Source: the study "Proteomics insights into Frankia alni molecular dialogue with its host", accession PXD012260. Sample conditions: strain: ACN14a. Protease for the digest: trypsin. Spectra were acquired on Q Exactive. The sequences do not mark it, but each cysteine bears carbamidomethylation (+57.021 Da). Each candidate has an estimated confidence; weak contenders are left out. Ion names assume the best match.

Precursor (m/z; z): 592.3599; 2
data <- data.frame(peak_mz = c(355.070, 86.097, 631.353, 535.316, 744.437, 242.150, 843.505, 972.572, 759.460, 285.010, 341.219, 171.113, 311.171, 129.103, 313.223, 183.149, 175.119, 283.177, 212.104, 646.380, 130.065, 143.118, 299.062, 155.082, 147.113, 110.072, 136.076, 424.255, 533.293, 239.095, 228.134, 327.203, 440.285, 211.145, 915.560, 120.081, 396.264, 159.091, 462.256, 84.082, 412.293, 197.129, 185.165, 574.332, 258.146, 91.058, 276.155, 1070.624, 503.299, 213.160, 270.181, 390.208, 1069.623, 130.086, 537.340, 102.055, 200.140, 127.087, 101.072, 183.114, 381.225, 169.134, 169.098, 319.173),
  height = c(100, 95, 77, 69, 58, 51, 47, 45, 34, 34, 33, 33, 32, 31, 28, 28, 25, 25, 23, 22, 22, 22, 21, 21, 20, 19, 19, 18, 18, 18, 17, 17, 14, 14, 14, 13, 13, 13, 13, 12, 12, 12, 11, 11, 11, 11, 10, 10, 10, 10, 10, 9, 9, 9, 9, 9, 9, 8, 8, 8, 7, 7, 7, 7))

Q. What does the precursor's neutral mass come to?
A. By the relation M = (m/z − 1.00728) × 2, M is 1182.705 Da.

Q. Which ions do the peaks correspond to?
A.
175.119,y(1)
319.173,y(3)
390.208,y(4)
503.299,y(5)
574.332,y(6)
631.353,y(7)
744.437,y(8)
843.505,y(9)
1070.624,y(12)
171.113,b(2)
242.150,b(3)
341.219,b(4)
440.285,b(5)
143.118,a(2)
313.223,a(4)
412.293,a(5)
228.134,GAV internal
270.181,AVV internal
327.203,GAVV internal
86.097,imm L/I

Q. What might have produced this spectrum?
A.
* LGAVVLGALASGR (0.99)
Probably co-isolated: LPGGVLLASVEK/2 at m/z 591.86, with y(1) 147.113, b(2) 211.145, y(2) 276.155, b(5) 424.255, y(4) 462.256, y(5) 533.293, b(6) 537.340, y(6) 646.380, y(7) 759.460, y(10) 972.572, y(11) 1069.623